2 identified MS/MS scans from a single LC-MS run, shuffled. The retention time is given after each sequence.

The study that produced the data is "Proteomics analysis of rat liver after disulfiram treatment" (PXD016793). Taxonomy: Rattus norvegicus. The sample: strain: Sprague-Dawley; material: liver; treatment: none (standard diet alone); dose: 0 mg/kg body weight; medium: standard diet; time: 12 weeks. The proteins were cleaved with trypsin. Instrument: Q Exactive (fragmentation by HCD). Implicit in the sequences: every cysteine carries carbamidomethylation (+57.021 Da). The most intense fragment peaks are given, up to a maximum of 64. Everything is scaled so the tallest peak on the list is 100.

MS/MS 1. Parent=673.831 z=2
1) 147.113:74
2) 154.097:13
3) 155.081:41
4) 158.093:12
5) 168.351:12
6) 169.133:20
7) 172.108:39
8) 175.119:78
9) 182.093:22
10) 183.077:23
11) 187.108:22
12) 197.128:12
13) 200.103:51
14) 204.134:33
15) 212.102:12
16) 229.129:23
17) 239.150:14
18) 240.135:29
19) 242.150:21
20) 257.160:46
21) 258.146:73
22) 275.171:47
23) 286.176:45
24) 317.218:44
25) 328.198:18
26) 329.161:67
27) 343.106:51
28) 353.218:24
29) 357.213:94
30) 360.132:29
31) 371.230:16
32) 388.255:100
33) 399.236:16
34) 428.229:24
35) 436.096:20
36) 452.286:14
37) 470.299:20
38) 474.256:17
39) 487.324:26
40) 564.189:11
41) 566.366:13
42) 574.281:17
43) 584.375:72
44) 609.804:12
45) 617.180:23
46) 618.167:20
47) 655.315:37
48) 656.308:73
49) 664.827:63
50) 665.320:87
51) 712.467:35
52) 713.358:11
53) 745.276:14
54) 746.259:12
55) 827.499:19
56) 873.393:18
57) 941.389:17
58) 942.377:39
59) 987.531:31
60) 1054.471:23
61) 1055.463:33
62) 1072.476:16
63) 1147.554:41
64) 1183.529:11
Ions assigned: y3 (388.255) | p-NH3++ (665.320) | y1 (147.113) | y2-NH3 (258.146) | y5 (584.375) | p-H2O++ (664.827) | b2 (200.103) | b3-NH3 (343.106) | y2 (275.171) | y2-H2O (257.160) | y9 (1147.554) | a2 (172.108) | b8-NH3 (942.377) | y6 (712.467) | b9-NH3 (1055.463) | y8 (987.531) | b3 (360.132) | y4 (487.324) | b2-NH3 (183.077) | b5-H2O (617.180) | b9-H2O (1054.471) | b2-H2O (182.093) | int LQ (242.150) | int CCD (436.096) | b5-NH3 (618.167) | int PV-CO (169.133) | y4-NH3 (470.299) | y7 (827.499) | y9++ (574.281) | b8-H2O (941.389) | b9 (1072.476) | y3-NH3 (371.230) | b6-H2O (745.276) | int PV (197.128) | b6-NH3 (746.259) | y10++ (609.804) | b10-NH3 (1183.529) | int CCDK (564.189)
Possible peptides:
- QACCDKPVLQK (99%)
tR = 45.8 min

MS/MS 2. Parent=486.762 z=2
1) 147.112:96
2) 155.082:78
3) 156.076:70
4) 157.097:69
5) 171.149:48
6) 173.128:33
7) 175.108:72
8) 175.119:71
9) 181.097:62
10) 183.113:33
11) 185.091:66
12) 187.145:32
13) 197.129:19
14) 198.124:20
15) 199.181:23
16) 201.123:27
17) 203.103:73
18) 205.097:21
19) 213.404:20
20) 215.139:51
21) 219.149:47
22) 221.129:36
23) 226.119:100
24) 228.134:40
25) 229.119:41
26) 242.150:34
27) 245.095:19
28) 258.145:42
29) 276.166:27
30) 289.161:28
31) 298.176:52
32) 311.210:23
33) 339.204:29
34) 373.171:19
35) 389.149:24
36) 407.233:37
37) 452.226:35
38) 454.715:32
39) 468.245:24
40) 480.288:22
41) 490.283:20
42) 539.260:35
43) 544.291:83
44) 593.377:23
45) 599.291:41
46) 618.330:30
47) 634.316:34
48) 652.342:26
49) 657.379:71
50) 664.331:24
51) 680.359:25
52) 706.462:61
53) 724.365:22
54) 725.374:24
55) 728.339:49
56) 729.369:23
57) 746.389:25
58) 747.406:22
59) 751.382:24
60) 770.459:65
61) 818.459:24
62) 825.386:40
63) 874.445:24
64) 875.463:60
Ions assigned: b3 (226.119) | y1 (147.112) | b2 (155.082) | y8 (875.463) | b6 (599.291) | b5-H2O (452.226) | int GAI (242.150) | y5 (634.316) | b4 (339.204) | int MEQ (389.149) | y7 (818.459) | a4 (311.210) | y6 (747.406) | a3 (198.124)
Possible peptides:
- PGAIMEQVK (98%)
tR = 54.1 min